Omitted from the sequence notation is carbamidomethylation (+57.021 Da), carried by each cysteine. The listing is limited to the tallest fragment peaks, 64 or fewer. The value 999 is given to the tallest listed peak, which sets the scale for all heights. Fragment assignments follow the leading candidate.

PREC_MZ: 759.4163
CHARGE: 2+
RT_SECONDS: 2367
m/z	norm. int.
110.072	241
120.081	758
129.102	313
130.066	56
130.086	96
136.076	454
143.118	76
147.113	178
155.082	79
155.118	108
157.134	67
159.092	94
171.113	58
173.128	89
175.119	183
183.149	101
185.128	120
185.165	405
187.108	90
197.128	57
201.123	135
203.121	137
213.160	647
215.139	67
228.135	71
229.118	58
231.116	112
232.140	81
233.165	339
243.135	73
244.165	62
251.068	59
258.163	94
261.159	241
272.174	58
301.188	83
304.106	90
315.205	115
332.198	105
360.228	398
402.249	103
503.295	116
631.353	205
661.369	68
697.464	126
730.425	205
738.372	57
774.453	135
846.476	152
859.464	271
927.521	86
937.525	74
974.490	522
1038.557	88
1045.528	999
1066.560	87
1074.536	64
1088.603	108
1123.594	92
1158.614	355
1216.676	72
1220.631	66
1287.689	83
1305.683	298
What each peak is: 175.119 (y1), 232.140 (y2), 402.249 (y4), 503.295 (y5), 631.353 (y6), 730.425 (y7), 859.464 (y8), 974.490 (y9), 1045.528 (y10), 1158.614 (y11), 1305.683 (y12), 213.160 (b2), 360.228 (b3), 185.165 (a2), 143.118 (GL-CO internal), 157.134 (IA-CO internal), 171.113 (GL internal), 185.128 (IA internal), 201.123 (EV-CO internal), 228.135 (VQ internal), 229.118 (EV internal), 233.165 (LF-CO internal), 261.159 (LF internal), 332.198 (FIA internal), 120.081 (immonium F)
Best match: VLFIADEVQTGLGR
Match confidence: 99%
Calculated monoisotopic mass: 1516.8249 Da
Error: -4.5 ppm
Intensity explained: 62%
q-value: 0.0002
Measured neutral mass: 1516.818 Da
Stretches of unproven order: V1-L2, G11-L12
Further peaks fit a co-eluting peptide: YRVELLYEGPQDDPVALGIK (3+), giving 147.113 (y1), 661.369 (b5), 697.464 (y7), 774.453 (b6), 927.521 (y9), 1066.560 (b8), 1220.631 (b10)

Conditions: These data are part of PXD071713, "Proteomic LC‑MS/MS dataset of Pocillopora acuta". organism=Pocillopora acuta. The sample: material: whole larvae (pool of 10); time: stage 4 settler. Peptides were produced with trypsin as the protease. For these measurements the instrument was Q Exactive HF and fragmentation was done by HCD.